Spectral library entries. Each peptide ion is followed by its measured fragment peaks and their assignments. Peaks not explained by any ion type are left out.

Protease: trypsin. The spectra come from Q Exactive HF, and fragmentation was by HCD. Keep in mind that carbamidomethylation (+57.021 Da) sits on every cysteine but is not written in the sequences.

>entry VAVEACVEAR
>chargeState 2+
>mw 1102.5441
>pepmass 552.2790
84.045/7 (Imm-E-H2O)|102.055/7 (Imm-E)|133.042/4 (Imm-C(cam))|143.118/42 (a2)|171.112/75 (b2)|
175.118/15 (y1)|201.122/29 (int VE-CO)|229.118/27 (int VE)|246.154/17 (y2)|270.180/12 (b3)|
300.153/11 (int AVE)|371.188/5 (int AVEA)|375.198/10 (y3)|399.223/4 (b4)|467.225/7 (y8(2+))|
474.265/16 (y4)|634.295/38 (y5)|705.332/94 (y6)|816.360/6 (y7-H2O)|834.374/100 (y7)|
933.444/54 (y8)|1004.479/24 (y9)
How sure: confident, 99%

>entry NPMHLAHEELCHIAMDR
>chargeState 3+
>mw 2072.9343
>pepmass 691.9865
104.053/26 (Imm-M)|110.071/100 (Imm-H)|133.043/10 (Imm-C(cam))|175.119/40 (y1)|212.103/14 (b2)|
223.156/10 (int HL-CO)|251.150/15 (int HL)|325.134/11 (b3-H2O)|326.117/15 (b3-NH3)|343.142/10 (b3)|
371.687/14 (y6(2+))|421.185/9 (y3)|451.704/9 (y7(2+))|480.204/9 (b4)|492.222/49 (y4)|
530.238/12 (b9(2+))|577.940/26 (y14(3+))|593.283/9 (b5)|605.305/35 (y5)|647.300/10 (b6-NH3)|
653.968/34 (y16(3+))|686.308/25 (precursor-NH3(3+))|705.815/27 (y11(2+))|741.332/32 (y12(2+))|742.360/32 (y6)|
797.876/30 (y13(2+))|866.402/53 (y14(2+))|902.399/22 (y7)|931.924/10 (y15(2+))|932.426/15 (y15(2+) isotope)|
1015.478/9 (y8)|1144.522/14 (y9)|1273.569/17 (y10)
How sure: confident, 99%

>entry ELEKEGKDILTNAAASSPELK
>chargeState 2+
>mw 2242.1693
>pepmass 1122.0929
215.140/3 (a2)|227.103/4 (int PE)|240.134/7 (int EK-H2O)|243.134/2 (b2)|258.145/3 (int EK)|
260.195/7 (y2)|340.187/4 (int PEL)|372.176/2 (b3)|486.291/27 (y4)|500.271/4 (b4)|
573.323/12 (y5)|611.304/8 (b5-H2O)|629.312/10 (b5)|660.353/12 (y6)|686.340/4 (b6)|
731.388/10 (y7)|796.426/3 (b7-H2O)|802.429/8 (y8)|814.427/9 (b7)|873.456/6 (y9)|
911.443/5 (b8-H2O)|929.456/7 (b8)|936.507/13 (y18(2+))|987.506/7 (y10)|992.494/6 (b19(2+))|
1001.032/5 (y19(2+))|1024.532/3 (b9-H2O)|1042.536/11 (b9)|1049.042/5 (b20(2+))|1057.573/3 (y20(2+))|
1088.557/16 (y11)|1113.091/63 (precursor-H2O(2+))|1113.583/100 (precursor-NH3(2+))|1137.612/2 (b10-H2O)|1155.626/10 (b10)|
1201.637/16 (y12)|1256.682/4 (b11)|1314.718/12 (y13)|1370.723/3 (b12)|1429.753/16 (y14)|
1441.765/4 (b13)|1557.862/4 (y15)|1565.824/2 (b15-H2O)|1583.834/8 (b15)|1614.864/17 (y16)|
1670.863/4 (b16)|1739.900/5 (b17-H2O)|1743.919/9 (y17)|1757.888/10 (b17)
How sure: confident, 99%

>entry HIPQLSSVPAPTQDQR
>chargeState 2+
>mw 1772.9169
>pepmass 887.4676
223.155/46 (a2)|226.118/7 (int PQ)|251.149/41 (b2)|303.177/13 (y2)|339.202/6 (int IPQ)|
589.347/3 (b5)|612.331/5 (int PQLSSV)|744.359/3 (y6)|753.879/2 (y14-NH3(2+))|762.391/24 (y14(2+))|
844.462/5 (b8-H2O)|862.479/6 (b8)|878.941/5 (precursor-NH3(2+))|912.451/45 (y8)|1011.518/3 (y9)|
1098.562/6 (y10)|1185.588/10 (y11)|1298.653/7 (y12)|1506.748/3 (y14-NH3)|1523.779/100 (y14)
How sure: confident, 99%

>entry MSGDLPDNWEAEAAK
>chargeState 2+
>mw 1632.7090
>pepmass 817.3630
129.102/5 (y1-H2O)|130.086/2 (y1-NH3)|147.112/4 (y1)|191.084/5 (a2)|213.086/2 (int PD)|
218.149/2 (y2)|219.079/7 (b2)|258.091/2 (b3-H2O)|260.087/16 (int SGD)|276.100/2 (b3)|
286.139/2 (int GDL)|289.185/4 (y3)|327.129/2 (int PDN)|373.118/2 (b4-H2O)|373.170/12 (int SGDL)|
391.127/25 (b4)|418.228/3 (y4)|476.217/13 (a5)|486.200/4 (b5-H2O)|489.267/6 (y5)|
504.211/9 (b5)|565.758/18 (y10(2+))|618.310/6 (y6)|622.298/4 (y11(2+))|642.249/2 (int PDNWE)|
804.379/4 (y7)|1033.453/6 (y9)|1112.501/4 (y10-H2O)|1130.508/100 (y10)|1243.589/6 (y11)|
1358.604/2 (y12)|1415.638/6 (y13)|1502.661/3 (y14)
How sure: confident, 99%